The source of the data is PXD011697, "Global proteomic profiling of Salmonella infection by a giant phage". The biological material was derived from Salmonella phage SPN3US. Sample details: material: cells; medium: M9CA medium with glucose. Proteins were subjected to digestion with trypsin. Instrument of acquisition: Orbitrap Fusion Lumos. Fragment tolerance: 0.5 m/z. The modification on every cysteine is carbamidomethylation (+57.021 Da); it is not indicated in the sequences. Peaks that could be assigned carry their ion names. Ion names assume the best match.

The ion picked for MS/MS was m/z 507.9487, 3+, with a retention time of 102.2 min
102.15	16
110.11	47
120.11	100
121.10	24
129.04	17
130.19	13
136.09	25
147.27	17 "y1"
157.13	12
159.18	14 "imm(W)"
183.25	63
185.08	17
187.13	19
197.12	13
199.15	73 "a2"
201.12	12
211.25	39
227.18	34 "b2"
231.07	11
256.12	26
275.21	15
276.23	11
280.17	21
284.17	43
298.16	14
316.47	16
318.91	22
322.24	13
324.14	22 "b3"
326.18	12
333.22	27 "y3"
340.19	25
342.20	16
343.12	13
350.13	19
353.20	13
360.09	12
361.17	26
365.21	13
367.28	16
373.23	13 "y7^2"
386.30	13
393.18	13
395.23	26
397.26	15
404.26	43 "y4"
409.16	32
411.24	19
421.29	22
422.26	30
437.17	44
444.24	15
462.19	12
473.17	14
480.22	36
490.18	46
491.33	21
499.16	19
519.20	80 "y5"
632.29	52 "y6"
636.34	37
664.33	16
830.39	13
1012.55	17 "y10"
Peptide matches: {"LLPWID[Dehydrated]GLLDAGEK": 0.85, "anything else": 0.15}
Mods: dehydration on D6 | Formula: C72H112N16O20 | Precursor mass error: +0.3 ppm | Cleavages seen: 9 of 13 | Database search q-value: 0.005 | Measured neutral mass: 1520.824 Da